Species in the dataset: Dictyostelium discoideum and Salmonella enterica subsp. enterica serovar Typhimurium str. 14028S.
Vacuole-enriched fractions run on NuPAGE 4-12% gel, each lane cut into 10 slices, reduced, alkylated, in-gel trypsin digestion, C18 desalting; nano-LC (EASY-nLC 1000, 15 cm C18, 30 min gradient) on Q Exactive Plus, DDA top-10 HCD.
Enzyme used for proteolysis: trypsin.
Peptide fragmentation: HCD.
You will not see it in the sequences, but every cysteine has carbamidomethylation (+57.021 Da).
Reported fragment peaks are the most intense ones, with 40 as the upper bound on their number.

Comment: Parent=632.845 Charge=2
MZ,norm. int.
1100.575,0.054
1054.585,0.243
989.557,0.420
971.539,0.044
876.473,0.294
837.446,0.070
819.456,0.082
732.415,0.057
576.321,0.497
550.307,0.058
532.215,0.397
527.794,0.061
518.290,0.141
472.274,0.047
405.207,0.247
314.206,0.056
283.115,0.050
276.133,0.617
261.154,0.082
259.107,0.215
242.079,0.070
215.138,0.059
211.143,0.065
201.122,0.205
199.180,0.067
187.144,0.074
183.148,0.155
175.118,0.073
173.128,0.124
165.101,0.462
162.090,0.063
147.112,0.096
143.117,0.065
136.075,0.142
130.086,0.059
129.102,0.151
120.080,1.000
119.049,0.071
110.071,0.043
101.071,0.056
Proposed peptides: {"FQLGSTLIGSNK": 0.99}
Elemental formula: C56H93N15O18 | Calculated monoisotopic mass: 1263.6823 Da | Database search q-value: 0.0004 | Taxon: Dictyostelium discoideum | Observed mass: 1263.675 Da | Residues whose order the peaks leave open: F1-Q2, T6-L7, G9-S10
Explained peaks:
120.080	immonium F
276.133	b2
989.557	y10
876.473	y9
405.207	y4
259.107	b2-NH3
129.102	y1-H2O
518.290	y5
147.112	y1
261.154	y2
819.456	y8
187.144	int. TL-CO
215.138	int. TL
130.086	y1-NH3
550.307	y11-H2O++
732.415	y7
101.071	immonium Q
1100.575	b11-H2O
971.539	y10-H2O